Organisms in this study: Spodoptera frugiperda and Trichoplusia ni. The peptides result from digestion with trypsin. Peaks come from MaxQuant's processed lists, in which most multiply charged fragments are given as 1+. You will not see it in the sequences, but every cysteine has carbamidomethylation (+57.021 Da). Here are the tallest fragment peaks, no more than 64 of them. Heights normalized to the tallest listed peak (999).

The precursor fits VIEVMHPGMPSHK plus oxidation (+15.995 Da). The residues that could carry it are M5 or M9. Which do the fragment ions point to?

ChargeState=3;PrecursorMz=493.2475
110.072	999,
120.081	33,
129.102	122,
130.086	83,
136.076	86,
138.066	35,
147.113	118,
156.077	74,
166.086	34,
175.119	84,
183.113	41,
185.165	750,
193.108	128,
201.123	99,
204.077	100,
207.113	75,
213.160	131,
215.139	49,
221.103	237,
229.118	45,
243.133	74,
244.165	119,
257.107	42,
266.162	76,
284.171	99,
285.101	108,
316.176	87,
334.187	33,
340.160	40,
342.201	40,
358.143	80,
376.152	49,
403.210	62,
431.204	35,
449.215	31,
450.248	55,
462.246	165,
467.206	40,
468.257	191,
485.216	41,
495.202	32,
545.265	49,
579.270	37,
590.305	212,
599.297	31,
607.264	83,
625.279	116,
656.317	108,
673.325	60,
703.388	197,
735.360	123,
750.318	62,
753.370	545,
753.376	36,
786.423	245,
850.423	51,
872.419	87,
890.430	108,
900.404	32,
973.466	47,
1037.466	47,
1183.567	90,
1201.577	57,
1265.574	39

M5 carries the modification: VIEVM[Oxidation]HPGMPSHK. The modification must be on M5, not on M9, to fit y6 at 656.317, y7 at 753.370 and y8 at 890.430.

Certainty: 0.99
Peak labels: 110.072 immonium H, 129.102 y1-H2O, 130.086 y1-NH3, 147.113 y1, 185.165 a2, 201.123 internal EV-CO, 213.160 b2, 215.139 internal IE-CO, 229.118 internal EV, 243.133 internal IE, 257.107 internal M[Oxidation]H-CO, 266.162 y2-H2O, 284.171 y2, 285.101 internal M[Oxidation]H, 342.201 b3, 358.143 internal EVM[Oxidation]-H2O, 376.152 internal EVM[Oxidation], 450.248 y4-H2O, 468.257 y4, 545.265 b10-H2O 2+, 599.297 y5, 607.264 internal PGMPSH, 656.317 y6, 735.360 y7-H2O, 753.370 y7, 872.419 y8-H2O, 890.430 y8, 973.466 y9-CH4SO, 1037.466 y9, 1201.577 y11-CH4SO, 1265.574 y11